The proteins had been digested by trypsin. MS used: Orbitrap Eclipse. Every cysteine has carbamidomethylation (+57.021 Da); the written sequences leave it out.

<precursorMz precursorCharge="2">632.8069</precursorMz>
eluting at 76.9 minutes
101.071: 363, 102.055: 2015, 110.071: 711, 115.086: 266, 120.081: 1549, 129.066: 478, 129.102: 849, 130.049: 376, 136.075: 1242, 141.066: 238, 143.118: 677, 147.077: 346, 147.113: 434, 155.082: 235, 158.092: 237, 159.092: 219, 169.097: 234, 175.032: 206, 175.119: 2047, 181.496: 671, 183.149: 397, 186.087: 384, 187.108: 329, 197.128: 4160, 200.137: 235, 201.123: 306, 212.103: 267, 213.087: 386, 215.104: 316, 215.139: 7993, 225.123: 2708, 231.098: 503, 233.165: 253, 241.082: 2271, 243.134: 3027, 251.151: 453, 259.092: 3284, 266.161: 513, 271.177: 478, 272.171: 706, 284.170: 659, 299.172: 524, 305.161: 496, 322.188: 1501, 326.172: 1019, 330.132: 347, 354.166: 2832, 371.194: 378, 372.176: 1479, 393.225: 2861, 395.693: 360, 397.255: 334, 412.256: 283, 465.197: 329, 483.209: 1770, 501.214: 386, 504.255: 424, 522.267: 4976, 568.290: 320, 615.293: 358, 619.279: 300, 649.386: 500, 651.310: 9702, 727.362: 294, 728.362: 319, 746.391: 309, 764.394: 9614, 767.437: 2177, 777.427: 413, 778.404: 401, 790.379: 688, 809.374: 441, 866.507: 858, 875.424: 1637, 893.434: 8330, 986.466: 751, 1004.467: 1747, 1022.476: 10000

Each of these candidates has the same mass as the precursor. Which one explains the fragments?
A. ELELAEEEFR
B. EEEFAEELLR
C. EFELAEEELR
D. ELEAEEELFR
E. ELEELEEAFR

Pick E, ELEELEEAFR.

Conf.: 0.99
Fragment annotation: {"102.055": "a1", "120.081": "imm(F)", "158.092": "y1-NH3", "175.119": "y1", "215.139": "a2", "225.123": "b2-H2O", "231.098": "int. EE-CO", "241.082": "int. EE-H2O", "243.134": "b2", "259.092": "int. EE", "305.161": "y2-NH3", "322.188": "y2", "330.132": "int. EEA", "354.166": "b3-H2O", "372.176": "b3", "393.225": "y3", "483.209": "b4-H2O", "501.214": "b4", "504.255": "y4-H2O", "522.267": "y4", "568.290": "y9(2+)", "651.310": "y5", "764.394": "y6", "875.424": "y7-H2O", "893.434": "y7", "1004.467": "y8-H2O", "1022.476": "y8"}